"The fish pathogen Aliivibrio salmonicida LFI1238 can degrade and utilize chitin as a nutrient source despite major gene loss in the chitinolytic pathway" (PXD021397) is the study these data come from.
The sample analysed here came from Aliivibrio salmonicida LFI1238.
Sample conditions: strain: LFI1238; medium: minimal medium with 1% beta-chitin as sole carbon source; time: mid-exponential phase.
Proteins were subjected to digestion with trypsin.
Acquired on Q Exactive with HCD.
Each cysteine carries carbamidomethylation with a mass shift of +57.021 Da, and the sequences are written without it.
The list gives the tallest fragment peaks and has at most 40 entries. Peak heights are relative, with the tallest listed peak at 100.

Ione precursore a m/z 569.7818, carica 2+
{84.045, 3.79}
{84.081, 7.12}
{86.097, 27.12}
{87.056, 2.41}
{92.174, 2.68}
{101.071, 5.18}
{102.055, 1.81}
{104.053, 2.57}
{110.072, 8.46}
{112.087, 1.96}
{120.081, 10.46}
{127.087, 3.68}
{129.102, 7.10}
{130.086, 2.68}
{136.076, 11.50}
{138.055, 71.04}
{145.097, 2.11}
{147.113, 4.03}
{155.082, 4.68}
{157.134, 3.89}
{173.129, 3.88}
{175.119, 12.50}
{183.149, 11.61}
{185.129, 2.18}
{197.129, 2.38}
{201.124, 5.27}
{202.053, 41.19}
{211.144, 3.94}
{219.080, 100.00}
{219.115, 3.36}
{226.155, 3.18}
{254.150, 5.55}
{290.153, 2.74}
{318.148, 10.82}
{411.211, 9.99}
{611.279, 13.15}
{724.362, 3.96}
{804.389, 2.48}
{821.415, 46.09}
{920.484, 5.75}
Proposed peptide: AM(ox)VPIGSYER
Estimated probability: 0.99
Modified residues: oxidation on M2; Elemental formula: C49H79N13O16S; Calculated mass: 1137.5488 Da; Error: +0.2 ppm; Source protein: Na(+)-translocating NADH-quinone reductase subunit A (nqrA, B6EIC3); Protein positions: 373-382; Protein's organism: Aliivibrio salmonicida; Measured neutral mass: 1137.549 Da
Fragment assignments:
  84.045 imm E-H2O
  86.097 imm L/I
  102.055 imm E
  104.053 imm M
  112.087 imm R-NH3
  136.076 imm Y
  155.082 b2-CH4SO
  175.119 y1
  183.149 PI-CO internal
  197.129 VP internal
  211.144 PI internal
  219.080 b2
  254.150 b3-CH4SO
  290.153 a3
  318.148 b3
  411.211 y7++
  611.279 y5
  724.362 y6
  804.389 y7-NH3
  821.415 y7
  920.484 y8